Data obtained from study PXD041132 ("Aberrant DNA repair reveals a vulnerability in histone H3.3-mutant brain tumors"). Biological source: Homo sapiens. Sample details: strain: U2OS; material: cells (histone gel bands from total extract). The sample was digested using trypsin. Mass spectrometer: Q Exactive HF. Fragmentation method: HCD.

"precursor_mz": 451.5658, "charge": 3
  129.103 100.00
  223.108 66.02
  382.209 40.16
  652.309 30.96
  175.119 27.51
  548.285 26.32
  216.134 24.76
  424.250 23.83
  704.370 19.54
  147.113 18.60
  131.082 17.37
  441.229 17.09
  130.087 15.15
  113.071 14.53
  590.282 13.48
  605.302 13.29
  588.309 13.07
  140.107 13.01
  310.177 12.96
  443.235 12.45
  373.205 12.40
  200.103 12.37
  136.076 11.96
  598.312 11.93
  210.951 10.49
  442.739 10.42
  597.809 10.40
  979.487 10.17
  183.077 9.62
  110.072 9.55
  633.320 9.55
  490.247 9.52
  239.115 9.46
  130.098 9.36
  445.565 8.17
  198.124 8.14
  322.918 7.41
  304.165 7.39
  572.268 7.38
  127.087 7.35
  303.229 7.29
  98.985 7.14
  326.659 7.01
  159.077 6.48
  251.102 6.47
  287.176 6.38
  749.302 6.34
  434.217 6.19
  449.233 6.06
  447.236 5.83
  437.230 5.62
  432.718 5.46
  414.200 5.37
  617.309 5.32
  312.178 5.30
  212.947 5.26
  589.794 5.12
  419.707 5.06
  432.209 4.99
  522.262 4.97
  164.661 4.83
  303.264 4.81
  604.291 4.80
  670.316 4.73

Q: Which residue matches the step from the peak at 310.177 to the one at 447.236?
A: It works out to 137.059, which fits histidine (H) (residue mass 137.059).

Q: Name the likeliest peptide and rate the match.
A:
* GTSKTDSKTHYK - near certain

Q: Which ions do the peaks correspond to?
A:
110.07 Imm-H
129.10 y1-H2O+
130.09 y1-NH3+
131.08 a2+
136.08 Imm-Y
147.11 y1+
159.08 b2+
310.18 y2+
373.21 y6-H2O++
382.21 y6++
432.21 internal SKTD
445.57 parent-H2O+++
447.24 y3+
490.25 y8++
522.26 b10++
548.29 y4+
572.27 b6-H2O+
590.28 b6+
597.81 y10++
598.31 y10++ isotope
979.49 y8+

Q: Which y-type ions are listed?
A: y1, y2, y3, y4, y6, y8 and y10.

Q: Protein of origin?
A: Serine/arginine-rich splicing factor 10 (SRSF10, O75494), residues 207 to 218.